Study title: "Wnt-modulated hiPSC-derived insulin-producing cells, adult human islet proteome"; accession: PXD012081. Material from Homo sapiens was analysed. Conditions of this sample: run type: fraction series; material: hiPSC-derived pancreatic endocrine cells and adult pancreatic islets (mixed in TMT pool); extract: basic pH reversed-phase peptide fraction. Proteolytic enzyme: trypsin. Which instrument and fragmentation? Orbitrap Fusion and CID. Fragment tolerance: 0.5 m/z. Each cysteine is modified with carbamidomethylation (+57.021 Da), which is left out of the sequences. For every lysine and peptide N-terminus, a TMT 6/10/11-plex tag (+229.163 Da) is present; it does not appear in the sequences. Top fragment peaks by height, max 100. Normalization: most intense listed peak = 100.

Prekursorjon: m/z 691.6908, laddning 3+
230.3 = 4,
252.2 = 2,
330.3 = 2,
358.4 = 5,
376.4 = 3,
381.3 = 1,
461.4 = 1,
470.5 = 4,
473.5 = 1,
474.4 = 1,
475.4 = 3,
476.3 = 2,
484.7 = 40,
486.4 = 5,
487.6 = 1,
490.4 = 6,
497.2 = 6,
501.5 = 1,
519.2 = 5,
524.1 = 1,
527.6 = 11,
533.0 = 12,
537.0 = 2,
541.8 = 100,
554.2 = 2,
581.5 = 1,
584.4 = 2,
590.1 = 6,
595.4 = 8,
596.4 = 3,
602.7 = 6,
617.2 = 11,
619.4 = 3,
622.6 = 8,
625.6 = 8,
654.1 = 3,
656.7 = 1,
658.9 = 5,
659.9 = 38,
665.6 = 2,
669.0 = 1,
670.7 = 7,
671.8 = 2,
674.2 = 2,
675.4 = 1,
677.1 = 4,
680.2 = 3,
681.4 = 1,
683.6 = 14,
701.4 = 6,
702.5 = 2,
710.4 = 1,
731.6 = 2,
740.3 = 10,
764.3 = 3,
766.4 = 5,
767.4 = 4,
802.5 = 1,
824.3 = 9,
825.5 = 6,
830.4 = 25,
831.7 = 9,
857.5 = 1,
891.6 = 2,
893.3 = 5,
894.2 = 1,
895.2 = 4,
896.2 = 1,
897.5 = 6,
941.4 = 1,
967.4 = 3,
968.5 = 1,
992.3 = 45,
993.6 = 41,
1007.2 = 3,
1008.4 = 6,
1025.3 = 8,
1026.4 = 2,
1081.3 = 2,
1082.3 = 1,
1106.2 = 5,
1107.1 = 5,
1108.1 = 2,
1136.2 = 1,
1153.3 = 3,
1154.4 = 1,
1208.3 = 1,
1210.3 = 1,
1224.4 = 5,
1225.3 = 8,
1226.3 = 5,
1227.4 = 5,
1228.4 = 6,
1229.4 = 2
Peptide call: ATVTVEHNPAGGDYASVR, secure
Elemental formula: C86[13C]4H142N25[15N]O30
Bond coverage: 6 of 17
Stretches of unproven order: A1-V5, P9-A10, G11-D13, Y14-R18
Labelled peaks: 484.7 -> b7(2+), 541.8 -> b8(2+), 595.4 -> y5, 596.4 -> y5 isotope, 617.2 -> b10-NH3(2+), 683.6 -> b5-H2O, 701.4 -> b5, 702.5 -> b5 isotope, 740.3 -> b13(2+), 824.3 -> y8, 825.5 -> y8 isotope, 830.4 -> b6, 967.4 -> b7, 968.5 -> b7 isotope, 992.3 -> y10